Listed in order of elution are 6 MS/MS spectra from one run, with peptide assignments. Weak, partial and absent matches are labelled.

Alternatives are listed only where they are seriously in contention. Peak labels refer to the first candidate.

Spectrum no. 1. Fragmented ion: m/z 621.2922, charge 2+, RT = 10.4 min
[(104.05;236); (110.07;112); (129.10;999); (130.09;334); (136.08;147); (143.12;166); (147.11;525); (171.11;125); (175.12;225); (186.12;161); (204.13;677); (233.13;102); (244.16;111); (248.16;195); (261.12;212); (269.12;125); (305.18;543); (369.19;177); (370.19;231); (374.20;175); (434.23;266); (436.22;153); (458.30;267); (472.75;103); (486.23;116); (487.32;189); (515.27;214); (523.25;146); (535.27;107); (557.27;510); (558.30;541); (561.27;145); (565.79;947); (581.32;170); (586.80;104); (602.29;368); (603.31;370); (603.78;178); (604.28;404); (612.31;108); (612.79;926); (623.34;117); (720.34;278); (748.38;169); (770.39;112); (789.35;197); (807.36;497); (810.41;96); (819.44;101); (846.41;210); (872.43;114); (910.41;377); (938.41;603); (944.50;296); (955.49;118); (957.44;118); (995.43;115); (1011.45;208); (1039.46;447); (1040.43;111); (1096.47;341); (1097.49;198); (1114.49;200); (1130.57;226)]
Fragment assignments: none made
Candidate peptides: no confident match

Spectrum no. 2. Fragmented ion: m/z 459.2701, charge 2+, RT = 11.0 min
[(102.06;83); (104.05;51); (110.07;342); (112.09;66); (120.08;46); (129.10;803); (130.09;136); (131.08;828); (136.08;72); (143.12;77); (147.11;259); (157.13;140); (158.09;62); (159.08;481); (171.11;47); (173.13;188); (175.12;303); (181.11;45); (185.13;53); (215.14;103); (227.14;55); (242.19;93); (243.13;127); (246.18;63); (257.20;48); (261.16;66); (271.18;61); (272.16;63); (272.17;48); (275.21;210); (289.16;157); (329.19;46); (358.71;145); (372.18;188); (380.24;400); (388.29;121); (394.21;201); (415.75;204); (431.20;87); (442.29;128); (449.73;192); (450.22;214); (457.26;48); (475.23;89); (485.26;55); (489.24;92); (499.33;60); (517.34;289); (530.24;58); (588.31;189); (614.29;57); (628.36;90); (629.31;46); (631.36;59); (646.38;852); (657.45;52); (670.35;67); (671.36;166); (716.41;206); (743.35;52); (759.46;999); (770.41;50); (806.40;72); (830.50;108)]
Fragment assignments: imm. E = 102.06, y1-H2O = 129.10, y1-NH3 = 130.09, a2 = 131.08, y1 = 147.11, int(AL-CO) = 157.13, b2 = 159.08, int(AL) = 185.13, int(LE-CO) = 215.14, int(IK) = 242.19, int(LE) = 243.13, y2-H2O = 257.20, y2 = 275.21, int(LEE) = 372.18, y6^2 = 380.24, y3 = 388.29, y7^2 = 415.75, int(LEEI) = 485.26, y4 = 517.34, b5 = 530.24, y5 = 646.38, y6 = 759.46, y7 = 830.50
Candidate peptides:
* SALEEIKK 0.99
Calculated mass: 916.5229 Da; Taxon: Methanococcus maripaludis

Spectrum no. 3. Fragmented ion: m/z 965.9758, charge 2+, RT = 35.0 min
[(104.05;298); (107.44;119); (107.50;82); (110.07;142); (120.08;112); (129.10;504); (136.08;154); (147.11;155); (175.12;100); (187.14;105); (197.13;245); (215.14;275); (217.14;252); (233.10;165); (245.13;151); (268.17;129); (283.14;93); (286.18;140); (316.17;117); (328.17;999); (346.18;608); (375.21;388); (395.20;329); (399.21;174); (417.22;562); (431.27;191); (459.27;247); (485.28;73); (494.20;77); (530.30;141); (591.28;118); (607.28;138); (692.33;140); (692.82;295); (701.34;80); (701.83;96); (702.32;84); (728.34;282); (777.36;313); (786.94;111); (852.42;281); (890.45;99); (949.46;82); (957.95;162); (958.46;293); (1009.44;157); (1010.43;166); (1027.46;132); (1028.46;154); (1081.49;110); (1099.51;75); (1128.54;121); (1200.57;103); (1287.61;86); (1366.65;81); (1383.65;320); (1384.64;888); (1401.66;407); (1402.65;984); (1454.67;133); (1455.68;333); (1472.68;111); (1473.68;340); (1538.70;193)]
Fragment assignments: none made
Candidate peptides: no reliable match

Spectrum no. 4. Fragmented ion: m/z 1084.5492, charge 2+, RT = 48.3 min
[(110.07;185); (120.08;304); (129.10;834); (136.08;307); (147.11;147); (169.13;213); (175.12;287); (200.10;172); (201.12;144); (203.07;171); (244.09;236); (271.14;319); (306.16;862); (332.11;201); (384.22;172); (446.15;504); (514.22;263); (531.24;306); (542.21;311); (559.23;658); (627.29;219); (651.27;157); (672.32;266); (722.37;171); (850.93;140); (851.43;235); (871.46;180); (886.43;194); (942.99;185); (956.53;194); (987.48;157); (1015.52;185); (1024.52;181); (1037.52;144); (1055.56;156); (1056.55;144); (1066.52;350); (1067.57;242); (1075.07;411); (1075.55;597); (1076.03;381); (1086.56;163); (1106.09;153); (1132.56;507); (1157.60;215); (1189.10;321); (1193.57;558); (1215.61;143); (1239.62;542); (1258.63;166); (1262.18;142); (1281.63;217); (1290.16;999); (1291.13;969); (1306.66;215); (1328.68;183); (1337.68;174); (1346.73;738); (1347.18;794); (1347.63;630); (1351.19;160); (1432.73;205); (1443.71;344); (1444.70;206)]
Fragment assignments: none made
Candidate peptides: no reliable match
Some peaks fit a peptide that may have been co-isolated: SDENLLTTLDTYLASGIHIGTQQKTEDMR [z=3] - y1 = 175.12, b2 = 203.07, y2 = 306.16, b3 = 332.11, b4 = 446.15, b5 = 559.23, y5 = 651.27, b6 = 672.32

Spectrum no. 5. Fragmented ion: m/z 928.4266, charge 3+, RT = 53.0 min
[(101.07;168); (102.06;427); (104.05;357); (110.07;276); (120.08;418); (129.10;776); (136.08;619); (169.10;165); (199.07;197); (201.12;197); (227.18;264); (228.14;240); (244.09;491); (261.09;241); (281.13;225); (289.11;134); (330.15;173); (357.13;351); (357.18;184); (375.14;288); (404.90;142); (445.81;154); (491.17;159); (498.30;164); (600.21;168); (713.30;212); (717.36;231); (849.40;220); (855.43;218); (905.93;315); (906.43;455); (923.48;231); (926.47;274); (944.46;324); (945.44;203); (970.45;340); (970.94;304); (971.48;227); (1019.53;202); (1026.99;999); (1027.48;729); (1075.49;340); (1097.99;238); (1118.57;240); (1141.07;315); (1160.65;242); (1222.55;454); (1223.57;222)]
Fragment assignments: imm. Q = 101.07, a1 = 102.06, imm. M = 104.05, imm. H = 110.07, imm. F = 120.08, b2 = 244.09, b3-H2O = 357.13, int(ENI) = 357.18, b3 = 375.14, b5-H2O = 600.21, b6-H2O = 713.30, y14^2 = 905.93, y14^2 13C = 906.43, y15^2 = 970.45, y16^2 = 1026.99, y8 = 1075.49, y9 = 1222.55
Candidate peptides:
* ENMENIIENVDFLFMNNHEFQR 0.90
Calculated mass: 2782.2479 Da; Taxon: Methanococcus maripaludis

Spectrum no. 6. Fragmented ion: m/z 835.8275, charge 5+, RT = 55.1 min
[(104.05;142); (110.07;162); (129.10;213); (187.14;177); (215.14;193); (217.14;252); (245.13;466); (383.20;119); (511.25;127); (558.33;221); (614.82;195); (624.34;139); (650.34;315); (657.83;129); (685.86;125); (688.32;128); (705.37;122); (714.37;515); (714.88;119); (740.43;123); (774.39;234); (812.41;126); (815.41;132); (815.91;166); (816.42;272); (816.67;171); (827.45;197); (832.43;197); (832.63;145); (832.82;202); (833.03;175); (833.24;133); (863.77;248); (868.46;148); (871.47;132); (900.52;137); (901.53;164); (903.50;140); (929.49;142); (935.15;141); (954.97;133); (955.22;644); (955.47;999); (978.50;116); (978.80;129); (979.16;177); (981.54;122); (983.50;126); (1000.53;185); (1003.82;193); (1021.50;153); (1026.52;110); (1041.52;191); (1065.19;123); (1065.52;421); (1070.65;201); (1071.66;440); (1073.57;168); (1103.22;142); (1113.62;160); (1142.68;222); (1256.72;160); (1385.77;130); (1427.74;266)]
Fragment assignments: imm. M = 104.05, imm. H = 110.07, y1-H2O = 129.10, y5-H2O = 558.33, b20^3 = 774.39, parent-NH3^5 = 832.43, parent-NH3^5 13C = 832.63, parent-NH3^5 13C2 = 832.82, y16^2 = 871.47
Candidate peptides:
* QIAREDNTVRVEINEETGEHLISGMGELHIEVITNTK 0.60
* something else 0.40
Likely interfering peptide: AASTEEVKLALDAAGLL [z=2] - b7 = 688.32, b9 = 929.49, b10 = 1000.53, b11 = 1113.62, b15 = 1427.74

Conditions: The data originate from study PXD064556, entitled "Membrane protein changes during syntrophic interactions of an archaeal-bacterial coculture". Species in the dataset: Nitratidesulfovibrio vulgaris str. Hildenborough and Methanococcus maripaludis S2. The study examines how membrane proteins change when the methanogenic archaeon Methanococcus maripaludis grows in syntrophic coculture with the bacterium Desulfovibrio vulgaris. Monocultures of each partner and cocultures were grown anaerobically in CCMA medium to stationary phase, in 5 biological replicates each, and analysed by label-free proteomics. Experimental condition: treatment: monoculture; material: whole cells; medium: CCMA medium, anaerobic, 37 °C; time: stationary phase. Digested with trypsin. Spectra from Orbitrap Exploris 480, fragmentation method HCD.